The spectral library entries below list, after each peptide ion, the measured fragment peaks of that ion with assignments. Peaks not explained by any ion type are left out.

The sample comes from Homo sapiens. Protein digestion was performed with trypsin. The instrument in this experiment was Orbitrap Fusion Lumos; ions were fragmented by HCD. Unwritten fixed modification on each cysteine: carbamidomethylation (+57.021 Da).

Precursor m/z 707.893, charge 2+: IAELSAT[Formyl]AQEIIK
129.1022 19 y1-H2O
147.1127 7 y1
157.1336 14 a2
185.1286 35 b2
201.1237 5 int(LS)
215.1392 7 int(EL-CO)
243.1338 6 int(EL)
314.1718 51 b3
401.2036 5 int(AELS)
427.2542 7 b4
496.2774 6 b5-H2O
630.3821 8 y5
701.4180 7 y6
812.4515 14 y7-H2O
830.4621 15 y7
901.5010 40 y8
988.5328 100 y9
1101.6167 35 y10
1230.6588 23 y11
1301.6926 13 y12
Confidence: fairly high

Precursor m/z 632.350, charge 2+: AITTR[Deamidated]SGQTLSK
157.1337 75 a2
185.1286 45 b2
234.1450 29 y2
369.2144 34 b4-H2O
448.2762 18 y4
540.2864 30 y10^2
720.3895 100 y7
860.4474 33 y8-NH3
877.4731 24 y8
961.5010 21 y9-NH3
978.5203 33 y9
1062.5392 38 y10-NH3
1079.5703 22 y10
1080.5782 29 y10 13C
Confidence: fairly high

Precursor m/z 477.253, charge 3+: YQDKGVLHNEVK
129.1022 41 y1-H2O
130.0861 19 y1-NH3
136.0756 100 imm Y
147.1131 28 y1
246.1816 32 y2
292.1296 20 b2
528.2684 15 b9^2
569.8140 65 y10^2
592.7872 30 b10^2
626.3281 33 y5
642.3236 17 b11^2
691.3433 20 b6
895.4995 16 y8
Confidence: high

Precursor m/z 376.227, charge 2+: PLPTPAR
86.0963 3 imm L/I
171.1126 6 int(PT-CO)
175.1188 6 y1
183.1490 64 a2
199.1078 4 int(PT)
211.1439 15 b2
271.1583 14 y5^2
326.1819 8 y3-NH3
343.2087 15 y3
444.2560 8 y4
523.2995 8 y5-H2O
541.3093 100 y5
654.3940 8 y6
Confidence: high